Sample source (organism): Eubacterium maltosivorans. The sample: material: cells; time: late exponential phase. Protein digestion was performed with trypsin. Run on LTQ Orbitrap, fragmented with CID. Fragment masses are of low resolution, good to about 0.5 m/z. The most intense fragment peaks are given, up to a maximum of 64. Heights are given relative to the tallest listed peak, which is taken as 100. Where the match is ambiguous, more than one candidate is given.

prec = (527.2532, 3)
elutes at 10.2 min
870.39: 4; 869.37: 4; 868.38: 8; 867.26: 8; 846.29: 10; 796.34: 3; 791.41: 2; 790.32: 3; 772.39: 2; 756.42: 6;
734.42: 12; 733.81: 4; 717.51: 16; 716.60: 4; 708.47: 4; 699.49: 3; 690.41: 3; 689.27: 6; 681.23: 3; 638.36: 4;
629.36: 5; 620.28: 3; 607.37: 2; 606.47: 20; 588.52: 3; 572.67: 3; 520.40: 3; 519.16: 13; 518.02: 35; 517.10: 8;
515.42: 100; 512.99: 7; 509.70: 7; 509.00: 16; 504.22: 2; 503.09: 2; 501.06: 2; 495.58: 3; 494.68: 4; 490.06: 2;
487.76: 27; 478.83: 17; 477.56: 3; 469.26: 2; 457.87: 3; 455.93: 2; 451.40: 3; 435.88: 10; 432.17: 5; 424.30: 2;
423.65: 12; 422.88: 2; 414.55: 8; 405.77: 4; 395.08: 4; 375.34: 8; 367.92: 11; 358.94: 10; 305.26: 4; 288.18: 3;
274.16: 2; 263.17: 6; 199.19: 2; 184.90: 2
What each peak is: y3 = 305.26; y6 = 606.47; y7 = 734.42; y7^2 = 367.92; b3 = 274.16; b8 = 846.29; b8^2 = 423.65; b9^2 = 487.76; b12^2 = 638.36; b9-18^2 = 478.83; y7-18^2 or b7^2 = 358.94; b14^2 or b7 = 717.51; y6 13C = 607.37
Potential peptides:
1. DGTKEDAEQSTLGTK [0.90]
Modifications: none
Elemental formula: C63H106N18O29
Theoretical neutral mass: 1578.7373 Da
Precursor mass error: +0.3 ppm
Share of listed intensity explained: 30%
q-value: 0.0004
Taxon: Eubacterium maltosivorans
Precursor neutral mass: 1578.738 Da
Stretches of unproven order: D1-T3, K4-E8, S10-L12, G13-K15